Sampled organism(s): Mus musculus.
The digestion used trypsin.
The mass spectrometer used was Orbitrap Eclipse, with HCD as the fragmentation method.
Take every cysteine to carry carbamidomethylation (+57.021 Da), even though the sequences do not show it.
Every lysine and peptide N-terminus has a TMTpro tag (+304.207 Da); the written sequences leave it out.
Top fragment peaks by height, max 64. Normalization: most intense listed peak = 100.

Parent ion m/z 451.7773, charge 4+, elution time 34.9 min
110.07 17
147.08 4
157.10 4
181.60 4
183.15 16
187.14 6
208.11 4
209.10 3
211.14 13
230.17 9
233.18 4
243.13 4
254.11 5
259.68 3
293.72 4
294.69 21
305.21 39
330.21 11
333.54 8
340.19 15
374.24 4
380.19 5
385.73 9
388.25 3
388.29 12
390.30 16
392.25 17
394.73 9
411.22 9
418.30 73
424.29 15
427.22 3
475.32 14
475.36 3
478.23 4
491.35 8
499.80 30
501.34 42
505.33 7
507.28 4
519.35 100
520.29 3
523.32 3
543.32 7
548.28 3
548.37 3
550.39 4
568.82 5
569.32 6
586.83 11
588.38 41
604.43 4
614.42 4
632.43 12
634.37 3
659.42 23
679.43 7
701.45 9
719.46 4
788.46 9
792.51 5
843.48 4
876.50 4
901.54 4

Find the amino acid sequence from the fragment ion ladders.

Converting the precursor at m/z 451.7773 (4+) to neutral mass gives 1803.080 Da.

Stepping through the y ions from the C-terminus, beginning from water plus a proton (19.018):
y2 588.38: +569.36 = a gap, perhaps H + K(+304.21)
y3 659.42: +71.04 = A
y4 788.46: +129.04 = E
y5 901.54: +113.08 = L/I
What remains between the final y ion and the whole peptide (MH+)? 902.55 = an unresolved gap

Start at 1.007 (a proton) and follow the b series from the N-terminus:
b1 418.30: +417.29 = L/I with the terminal +304.21
b2 519.35: +101.05 = T
b3 632.43: +113.08 = L/I
b4 719.46: +87.03 = S

From b 719.46, y 901.54 and the neutral mass: 184.09 = a gap, perhaps P + S

Together the steps give LTLS{184.09}LEA{569.36}, with each open stretch written as its mass. Each L may be isoleucine.

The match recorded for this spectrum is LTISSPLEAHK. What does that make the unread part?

Gap 184.09 -> SP (184.085)
Gap 569.36 -> HK[TMTpro] (569.361)
Peptide mass: 1803.075 Da (calculated).

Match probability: 0.99
Labelled peaks:
110.07: H immonium
183.15: int PL-CO
209.10: int AH
211.14: int PL
243.13: int LE
294.69: y2^2
305.21: tag ion
330.21: y3^2
333.54: y6^3
340.19: int PLE
385.73: y4-H2O^2
390.30: a1
394.73: y4^2
411.22: int PLEA
418.30: b1
427.22: int SPLE
491.35: a2
499.80: y6^2
501.34: b2-H2O
519.35: b2
543.32: y7^2
548.28: int PLEAH
586.83: y8^2
588.38: y2
604.43: a3
614.42: b3-H2O
632.43: b3
634.37: y9-H2O^2
659.42: y3
701.45: b4-H2O
719.46: b4
788.46: y4
901.54: y5